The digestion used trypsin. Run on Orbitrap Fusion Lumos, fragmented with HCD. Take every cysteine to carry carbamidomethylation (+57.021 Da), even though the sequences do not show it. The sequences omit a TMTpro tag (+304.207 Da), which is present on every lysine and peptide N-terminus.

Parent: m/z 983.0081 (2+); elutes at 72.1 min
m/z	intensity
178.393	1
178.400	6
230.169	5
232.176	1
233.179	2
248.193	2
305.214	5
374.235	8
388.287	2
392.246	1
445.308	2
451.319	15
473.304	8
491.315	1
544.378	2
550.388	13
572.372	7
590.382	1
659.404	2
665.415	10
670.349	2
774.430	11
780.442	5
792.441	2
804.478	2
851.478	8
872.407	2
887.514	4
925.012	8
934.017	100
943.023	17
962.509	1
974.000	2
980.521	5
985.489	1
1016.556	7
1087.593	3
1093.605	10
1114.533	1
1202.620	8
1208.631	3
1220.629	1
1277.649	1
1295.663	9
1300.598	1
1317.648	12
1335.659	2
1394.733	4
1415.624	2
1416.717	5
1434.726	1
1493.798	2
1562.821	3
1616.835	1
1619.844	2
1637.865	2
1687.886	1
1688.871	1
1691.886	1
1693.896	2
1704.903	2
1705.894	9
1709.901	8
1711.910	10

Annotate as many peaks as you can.
intact tag 305.214 | y1 451.319 | b2-H3PO4 473.304 | y2 550.388 | b3-H3PO4 572.372 | b4-H3PO4 659.404 | y3 665.415 | b3 670.349 | b5-H3PO4 774.430 | y4 780.442 | y5 851.478 | b5 872.407 | b6-H3PO4 887.514 | p-H3PO4++ 934.017 | y6-H2O 962.509 | p-H2O++ 974.000 | y6 980.521 | b6 985.489 | b7-H3PO4 1016.556 | b8-H3PO4 1087.593 | y7 1093.605 | b7 1114.533 | b9-H3PO4 1202.620 | y8 1208.631 | y9-H2O 1277.649 | y9 1295.663 | b9 1300.598 | b10-H3PO4 1317.648 | y10 1394.733 | b10 1415.624 | b11-H3PO4 1416.717 | y11 1493.798

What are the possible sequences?
S[Phospho]VVSDLEADDVK
Confidence: very strong

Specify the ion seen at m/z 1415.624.
Ion b10 is the peak at m/z 1415.624: the first 10 residues (SVVSDLEADD), charge 1+.

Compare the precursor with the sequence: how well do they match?
The calculated m/z is 983.0073, so the error is +0.8 ppm.

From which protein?
DNA topoisomerase 2-alpha (TOP2A, P11388), residues 1374 to 1385.

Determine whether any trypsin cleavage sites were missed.
Missed sites: 0.